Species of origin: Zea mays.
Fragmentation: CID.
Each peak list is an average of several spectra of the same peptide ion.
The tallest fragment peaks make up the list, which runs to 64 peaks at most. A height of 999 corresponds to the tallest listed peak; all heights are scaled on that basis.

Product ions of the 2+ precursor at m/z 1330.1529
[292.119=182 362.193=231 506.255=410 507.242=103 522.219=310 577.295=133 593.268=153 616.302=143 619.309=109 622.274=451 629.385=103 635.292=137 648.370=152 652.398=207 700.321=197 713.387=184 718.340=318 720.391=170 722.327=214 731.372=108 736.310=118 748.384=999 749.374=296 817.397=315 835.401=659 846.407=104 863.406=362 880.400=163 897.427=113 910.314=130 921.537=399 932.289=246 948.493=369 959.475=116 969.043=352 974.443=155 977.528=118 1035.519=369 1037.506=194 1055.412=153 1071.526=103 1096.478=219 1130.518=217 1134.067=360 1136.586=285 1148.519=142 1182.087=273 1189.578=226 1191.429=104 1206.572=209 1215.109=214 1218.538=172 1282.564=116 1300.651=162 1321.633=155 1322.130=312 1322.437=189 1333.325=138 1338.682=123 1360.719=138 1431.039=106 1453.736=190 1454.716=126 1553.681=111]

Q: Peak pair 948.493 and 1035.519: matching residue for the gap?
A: The gap amounts to 87.026; the matching residue is serine (S) at residue mass 87.032.

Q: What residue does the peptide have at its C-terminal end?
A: K, that is, lysine.

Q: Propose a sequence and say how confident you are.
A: TEYQLIDITEDGFVSLLTDSGNTK, 99%

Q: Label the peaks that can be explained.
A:
m/z 748.38: b6
m/z 835.40: y8
m/z 506.26: y5
m/z 948.49: y9
m/z 1035.52: y10
m/z 863.41: b7
m/z 718.34: y14-H2O++
m/z 817.40: y8-H2O
m/z 522.22: b4
m/z 362.19: y3
m/z 1189.58: b10-NH3
m/z 722.33: y7
m/z 1215.11: y22++
m/z 1206.57: b10
m/z 1453.74: y14
m/z 720.39: a6
m/z 1321.63: b11
m/z 635.29: b5
m/z 1454.72: y14 isotope
m/z 1338.68: y13
m/z 959.48: b8-NH3
m/z 731.37: b6-NH3
m/z 846.41: b7-NH3